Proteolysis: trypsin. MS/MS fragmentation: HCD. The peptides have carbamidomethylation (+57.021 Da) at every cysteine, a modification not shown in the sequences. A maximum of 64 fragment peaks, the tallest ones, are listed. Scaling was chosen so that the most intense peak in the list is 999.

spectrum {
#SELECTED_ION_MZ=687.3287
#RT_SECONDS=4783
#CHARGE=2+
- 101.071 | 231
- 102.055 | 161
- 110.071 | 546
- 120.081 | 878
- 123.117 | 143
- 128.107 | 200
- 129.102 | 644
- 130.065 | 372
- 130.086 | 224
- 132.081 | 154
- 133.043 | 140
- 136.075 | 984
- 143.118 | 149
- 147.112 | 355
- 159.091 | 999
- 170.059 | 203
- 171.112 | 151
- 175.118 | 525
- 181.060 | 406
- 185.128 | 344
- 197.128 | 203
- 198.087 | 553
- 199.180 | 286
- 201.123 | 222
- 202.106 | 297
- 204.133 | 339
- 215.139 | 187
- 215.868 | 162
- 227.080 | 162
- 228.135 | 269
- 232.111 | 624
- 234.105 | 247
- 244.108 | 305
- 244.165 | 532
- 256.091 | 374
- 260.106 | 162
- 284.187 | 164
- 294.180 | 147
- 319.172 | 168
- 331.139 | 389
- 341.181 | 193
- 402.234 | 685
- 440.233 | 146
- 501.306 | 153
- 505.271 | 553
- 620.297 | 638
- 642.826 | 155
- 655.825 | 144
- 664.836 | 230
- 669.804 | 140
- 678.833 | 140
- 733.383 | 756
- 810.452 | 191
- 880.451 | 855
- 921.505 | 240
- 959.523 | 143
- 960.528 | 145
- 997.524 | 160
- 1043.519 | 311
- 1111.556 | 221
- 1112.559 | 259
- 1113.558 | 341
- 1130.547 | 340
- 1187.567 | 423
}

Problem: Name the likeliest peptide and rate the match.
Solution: WGSYFIDSVSGR - 99%

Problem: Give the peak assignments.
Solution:
mz,ion
120.081,Imm-F
136.075,Imm-Y
159.091,Imm-W
175.118,y1
244.108,b2
319.172,y3
331.139,b3
505.271,y5
620.297,y6
733.383,y7
880.451,y8
1043.519,y9
1130.547,y10
1187.567,y11

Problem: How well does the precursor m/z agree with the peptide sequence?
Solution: Calc. m/z 687.3279, error +1.2 ppm.

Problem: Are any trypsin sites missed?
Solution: Zero.

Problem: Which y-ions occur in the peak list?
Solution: y1, y3, y5, y6, y7, y8, y9, y10 and y11.

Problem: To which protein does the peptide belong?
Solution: 5'-nucleotidase domain-containing protein 1 (Nt5dc1, Q8C5P5), residues 382 to 393.